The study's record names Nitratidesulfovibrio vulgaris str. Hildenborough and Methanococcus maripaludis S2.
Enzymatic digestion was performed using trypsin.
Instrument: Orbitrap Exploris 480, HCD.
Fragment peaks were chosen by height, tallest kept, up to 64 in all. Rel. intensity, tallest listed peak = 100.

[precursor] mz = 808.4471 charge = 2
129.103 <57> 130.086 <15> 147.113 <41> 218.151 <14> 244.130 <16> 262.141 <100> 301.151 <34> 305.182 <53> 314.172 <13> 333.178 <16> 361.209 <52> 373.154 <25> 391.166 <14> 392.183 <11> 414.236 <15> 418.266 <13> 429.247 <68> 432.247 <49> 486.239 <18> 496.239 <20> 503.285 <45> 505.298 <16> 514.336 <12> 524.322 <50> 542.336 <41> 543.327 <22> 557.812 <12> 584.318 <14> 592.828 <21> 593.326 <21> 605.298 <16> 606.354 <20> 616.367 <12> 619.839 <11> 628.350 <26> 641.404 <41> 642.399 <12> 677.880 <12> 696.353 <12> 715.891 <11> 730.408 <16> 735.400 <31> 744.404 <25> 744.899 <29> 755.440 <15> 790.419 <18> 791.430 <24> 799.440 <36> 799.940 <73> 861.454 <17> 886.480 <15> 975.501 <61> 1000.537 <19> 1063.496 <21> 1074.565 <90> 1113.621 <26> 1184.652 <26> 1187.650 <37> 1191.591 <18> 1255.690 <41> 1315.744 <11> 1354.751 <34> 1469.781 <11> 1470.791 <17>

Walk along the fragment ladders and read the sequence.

The precursor appears at m/z 808.4471 with charge 2+; its neutral mass is 1614.880 Da.

y ladder, read from the C-terminal end, beginning with water plus a proton (19.018):
y1 147.113: +128.095 = K
y2 262.141: +115.028 = D
y3 361.209: +99.068 = V
y4 432.247: +71.038 = A
y5 503.285: +71.038 = A
y6 616.367: +113.082 = L/I
y7 730.408: +114.041 = N
y8 861.454: +131.046 = M
y9 975.501: +114.047 = N
y10 1074.565: +99.064 = V
y11 1187.650: +113.085 = L/I
y12 1315.744: +128.094 = K
Delta (MH+ - last y): 300.14 = a gap that this step does not resolve

In the b series, reading runs from the N-terminus and begins at a proton (1.007):
b? 301.151: +300.144 = a gap that this step does not resolve
b? 429.247: +128.096 = K
b? 542.336: +113.089 = L/I
b? 641.404: +99.068 = V
b? 755.440: +114.036 = N
b? 886.480: +131.040 = M
b? 1000.537: +114.057 = N
b? 1113.621: +113.084 = L/I
b? 1184.652: +71.031 = A
b? 1255.690: +71.038 = A
b? 1354.751: +99.061 = V
b? 1469.781: +115.030 = D
MH+ less water exceeds the last b ion by 128.10, corresponding to K

Putting the steps together: <300.144>KLVNMNLAAVDK. This is not a full sequence. L stands for leucine or isoleucine, which have the same mass.

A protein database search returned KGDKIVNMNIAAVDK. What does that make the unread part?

The gap of 300.144 is KGD, calculated 300.143.
The peptide's calculated mass is 1614.876 Da.

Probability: 99%
Peak annotations:
m/z 129.103: y1-H2O
m/z 130.086: y1-NH3
m/z 147.113: y1
m/z 244.130: y2-H2O
m/z 262.141: y2
m/z 301.151: b3
m/z 361.209: y3
m/z 414.236: y4-H2O
m/z 429.247: b4
m/z 432.247: y4
m/z 503.285: y5
m/z 514.336: a5
m/z 524.322: b5-H2O
m/z 542.336: b5
m/z 584.318: b11-NH3 2+
m/z 592.828: b11 2+
m/z 593.326: b11 2+ iso1
m/z 616.367: y6
m/z 619.839: b12-NH3 2+
m/z 628.350: b12 2+
m/z 641.404: b6
m/z 677.880: b13 2+
m/z 715.891: y13 2+
m/z 730.408: y7
m/z 735.400: b14 2+
m/z 744.404: y14 2+
m/z 744.899: y14 2+ iso1
m/z 755.440: b7
m/z 799.440: parent-H2O 2+
m/z 799.940: parent-NH3 2+
m/z 861.454: y8
m/z 886.480: b8
m/z 975.501: y9
m/z 1000.537: b9
m/z 1074.565: y10
m/z 1113.621: b10
m/z 1184.652: b11
m/z 1187.650: y11
m/z 1255.690: b12
m/z 1315.744: y12
m/z 1354.751: b13
m/z 1469.781: b14
m/z 1470.791: b14 iso1